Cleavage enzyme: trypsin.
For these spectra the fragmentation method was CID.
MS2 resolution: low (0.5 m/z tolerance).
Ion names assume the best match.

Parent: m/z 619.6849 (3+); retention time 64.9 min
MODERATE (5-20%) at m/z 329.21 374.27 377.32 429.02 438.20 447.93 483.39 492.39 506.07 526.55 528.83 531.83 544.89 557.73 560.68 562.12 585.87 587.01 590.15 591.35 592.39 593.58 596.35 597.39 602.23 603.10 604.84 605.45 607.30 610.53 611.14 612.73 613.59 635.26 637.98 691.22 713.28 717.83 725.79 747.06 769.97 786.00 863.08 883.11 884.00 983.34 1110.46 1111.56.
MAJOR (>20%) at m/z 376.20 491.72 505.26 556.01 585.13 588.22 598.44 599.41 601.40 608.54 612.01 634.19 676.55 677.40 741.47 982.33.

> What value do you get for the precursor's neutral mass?
The neutral mass is 1856.033 Da, from (m/z − 1.00728) × 3.

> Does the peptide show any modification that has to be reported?
Yes, as follows: a TMT 6/10/11-plex tag on the N-terminus and a TMT 6/10/11-plex tag on K12.

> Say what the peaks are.
376.20: y1 +K[+229.1629], 505.26: y2 +E, 634.19: y3 +E, 374.27: y4++ +L, 608.54: y8++, 585.13: b3 +[+229.1629]-PEE, 982.33: b7, 491.72: b7++, 1110.46: b8 +Q, 556.01: b8++, 612.01: b9++ +L, 741.47: b11++ +EE, 438.20: b2-H2O or y5++, 377.32: y1 isotope, 506.07: y2 isotope, 635.26: y3 isotope, 983.34: b7 isotope

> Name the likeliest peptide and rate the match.
[+229.1629]-PEEGQLVQLEEK[+229.1629] (99%)

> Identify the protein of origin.
ATP-binding cassette sub-family C member 5 (ABCC5, O15440), residues 825 to 836.